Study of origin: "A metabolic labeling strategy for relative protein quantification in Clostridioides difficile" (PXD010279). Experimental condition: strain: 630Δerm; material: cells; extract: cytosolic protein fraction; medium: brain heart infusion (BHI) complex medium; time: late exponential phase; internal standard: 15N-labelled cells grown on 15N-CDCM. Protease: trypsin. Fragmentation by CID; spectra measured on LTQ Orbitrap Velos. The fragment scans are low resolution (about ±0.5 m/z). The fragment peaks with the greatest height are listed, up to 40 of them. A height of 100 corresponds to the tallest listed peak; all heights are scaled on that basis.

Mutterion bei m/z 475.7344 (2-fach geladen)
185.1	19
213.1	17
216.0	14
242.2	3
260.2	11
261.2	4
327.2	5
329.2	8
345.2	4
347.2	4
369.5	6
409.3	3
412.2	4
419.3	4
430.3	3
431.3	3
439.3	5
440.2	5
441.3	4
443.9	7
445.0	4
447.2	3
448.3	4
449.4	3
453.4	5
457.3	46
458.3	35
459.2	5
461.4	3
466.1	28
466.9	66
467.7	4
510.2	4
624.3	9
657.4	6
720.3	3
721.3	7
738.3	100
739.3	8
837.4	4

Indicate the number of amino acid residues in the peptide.
Peptide length = 8 residues.

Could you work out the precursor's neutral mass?
By the relation M = (m/z − 1.00728) × 2, M is 949.454 Da.

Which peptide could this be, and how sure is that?
LVNNTM(ox)DK (confident)

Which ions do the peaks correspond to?
409.3 is y3+, 510.2 is y4+, 624.3 is y5+, 738.3 is y6+, 837.4 is y7+, 419.3 is y7++, 213.1 is b2+, 327.2 is b3+, 441.3 is b4+, 720.3 is y6-H2O+, 721.3 is y6-NH3+, 185.1 is a2+, 466.9 is precursor-H2O++, 739.3 is y6+ iso1

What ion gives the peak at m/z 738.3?
The ion at m/z 738.3 is y6+, corresponding to the last 6 residues (NNTMDK), charge 1+.

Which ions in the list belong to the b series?
b2, b3 and b4.

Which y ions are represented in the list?
y3, y4, y5, y6 and y7.